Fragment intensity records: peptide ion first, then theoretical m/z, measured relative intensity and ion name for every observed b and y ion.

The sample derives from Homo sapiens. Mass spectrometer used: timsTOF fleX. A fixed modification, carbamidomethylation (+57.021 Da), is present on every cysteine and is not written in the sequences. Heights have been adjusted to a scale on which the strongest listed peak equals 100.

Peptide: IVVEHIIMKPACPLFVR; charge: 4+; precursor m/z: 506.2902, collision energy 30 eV
959.5131 = 100 <y8>
855.9628 = 80 <y14(2+)>
791.4233 = 51 <y6>
905.4969 = 33 <y15(2+)>
1087.6082 = 32 <y9>
862.4604 = 31 <y7>

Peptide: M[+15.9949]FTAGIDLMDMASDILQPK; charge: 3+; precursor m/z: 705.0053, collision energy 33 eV
1111.4799 = 100 <b10>
800.4512 = 65 <y7>
996.4529 = 55 <b9>
1002.5289 = 55 <y9>
871.4883 = 47 <y8>
865.4124 = 22 <b8>
1117.5558 = 22 <y10>

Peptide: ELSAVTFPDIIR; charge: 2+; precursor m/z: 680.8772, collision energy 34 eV
960.5513 = 100 <y8>
1031.5884 = 14 <y9>
401.2031 = 10 <b4>
1118.6205 = 10 <y10>
861.4829 = 8 <y7>
1231.7045 = 7 <y11>
748.3876 = 5 <b7>
845.4404 = 4 <b8>
760.4352 = 3 <y6>

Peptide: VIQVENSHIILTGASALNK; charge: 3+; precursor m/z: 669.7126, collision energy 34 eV
987.5833 = 100 <y10>
954.5311 = 44 <y18(2+)>
897.9891 = 31 <y17(2+)>
1100.6674 = 29 <y11>
874.4993 = 26 <y9>
1133.6313 = 22 <b10>
1020.5472 = 14 <b9>
761.4152 = 6 <y8>
907.4632 = 6 <b8>

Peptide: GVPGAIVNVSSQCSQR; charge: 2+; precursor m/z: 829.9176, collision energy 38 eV
765.3308 = 100 <y6>
807.4723 = 91 <b9>
1348.6638 = 84 <y12>
894.5043 = 81 <b10>
981.5364 = 48 <b11>
852.3629 = 47 <y7>
951.4313 = 43 <y8>
1065.4742 = 26 <y9>